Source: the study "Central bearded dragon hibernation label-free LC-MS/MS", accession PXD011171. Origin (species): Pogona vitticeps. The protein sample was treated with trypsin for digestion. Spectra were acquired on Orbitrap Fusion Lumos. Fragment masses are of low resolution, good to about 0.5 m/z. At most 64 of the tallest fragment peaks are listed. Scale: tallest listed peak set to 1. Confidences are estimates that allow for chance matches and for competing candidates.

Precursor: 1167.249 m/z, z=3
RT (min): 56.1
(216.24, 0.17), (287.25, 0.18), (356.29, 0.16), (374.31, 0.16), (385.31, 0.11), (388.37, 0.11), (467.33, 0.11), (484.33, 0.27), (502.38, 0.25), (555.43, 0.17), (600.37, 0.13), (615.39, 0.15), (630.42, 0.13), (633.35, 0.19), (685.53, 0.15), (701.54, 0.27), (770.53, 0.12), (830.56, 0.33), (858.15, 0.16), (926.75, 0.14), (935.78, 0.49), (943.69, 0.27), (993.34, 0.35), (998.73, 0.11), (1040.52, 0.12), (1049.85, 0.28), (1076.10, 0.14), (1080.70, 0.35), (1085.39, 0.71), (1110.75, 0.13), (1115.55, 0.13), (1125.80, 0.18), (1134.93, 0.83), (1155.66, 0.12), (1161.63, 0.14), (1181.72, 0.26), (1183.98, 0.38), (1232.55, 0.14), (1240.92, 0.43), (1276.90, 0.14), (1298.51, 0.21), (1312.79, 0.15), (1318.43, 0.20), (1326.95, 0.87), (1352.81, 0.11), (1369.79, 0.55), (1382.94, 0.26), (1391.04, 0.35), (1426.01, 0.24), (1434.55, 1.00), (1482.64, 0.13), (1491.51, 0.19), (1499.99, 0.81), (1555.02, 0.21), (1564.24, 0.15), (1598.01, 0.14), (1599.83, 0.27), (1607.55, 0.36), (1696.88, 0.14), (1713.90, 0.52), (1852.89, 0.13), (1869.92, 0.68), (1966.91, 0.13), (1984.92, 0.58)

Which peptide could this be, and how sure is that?
SAQSQMSQGDLVVAIDGVNTEGMTHLEAQNKIK [firm]

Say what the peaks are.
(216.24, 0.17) n/a, (287.25, 0.18) b3, (356.29, 0.16) b4-H2O, (374.31, 0.16) b4, (385.31, 0.11) n/a, (388.37, 0.11) y3, (467.33, 0.11) n/a, (484.33, 0.27) b5-H2O or y4-H2O, (502.38, 0.25) y4, (555.43, 0.17) n/a, (600.37, 0.13) n/a, (615.39, 0.15) b6-H2O, (630.42, 0.13) y5, (633.35, 0.19) b6, (685.53, 0.15) y12(2+), (701.54, 0.27) y6, (770.53, 0.12) n/a, (830.56, 0.33) y7, (858.15, 0.16) n/a, (926.75, 0.14) n/a, (935.78, 0.49) y17(2+), (943.69, 0.27) y8, (993.34, 0.35) y18(2+), (998.73, 0.11) n/a, (1040.52, 0.12) n/a, (1049.85, 0.28) y19(2+), (1076.10, 0.14) y20-H2O(2+), (1080.70, 0.35) y9, (1085.39, 0.71) y20(2+), (1110.75, 0.13) n/a, (1115.55, 0.13) b11-H2O, (1125.80, 0.18) y21-H2O(2+), (1134.93, 0.83) y21(2+), (1155.66, 0.12) n/a, (1161.63, 0.14) precursor-H2O(3+), (1181.72, 0.26) y10, (1183.98, 0.38) y22(2+), (1232.55, 0.14) b12, (1240.92, 0.43) y23(2+), (1276.90, 0.14) n/a, (1298.51, 0.21) y24(2+), (1312.79, 0.15) y11, (1318.43, 0.20) n/a, (1326.95, 0.87) y25(2+), (1352.81, 0.11) y12-NH3, (1369.79, 0.55) y12, (1382.94, 0.26) n/a, (1391.04, 0.35) y26(2+), (1426.01, 0.24) n/a, (1434.55, 1.00) y27(2+), (1482.64, 0.13) n/a, (1491.51, 0.19) n/a, (1499.99, 0.81) y28(2+) or b29(2+), (1555.02, 0.21) y29-H2O(2+), (1564.24, 0.15) y29(2+), (1598.01, 0.14) n/a, (1599.83, 0.27) y14, (1607.55, 0.36) y30(2+), (1696.88, 0.14) y15-NH3, (1713.90, 0.52) y15, (1852.89, 0.13) n/a, (1869.92, 0.68) y17, (1966.91, 0.13) n/a, (1984.92, 0.58) y18

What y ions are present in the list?
y3, y4, y5, y6, y7, y8, y9, y10, y11, y12, y14, y15, y17, y18, y19, y20, y21, y22, y23, y24, y25, y26, y27, y29 and y30.

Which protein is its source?
LIM domain-binding protein 3 isoform X1 (LDB3, A0A6J0ULN4), residues 38 to 70.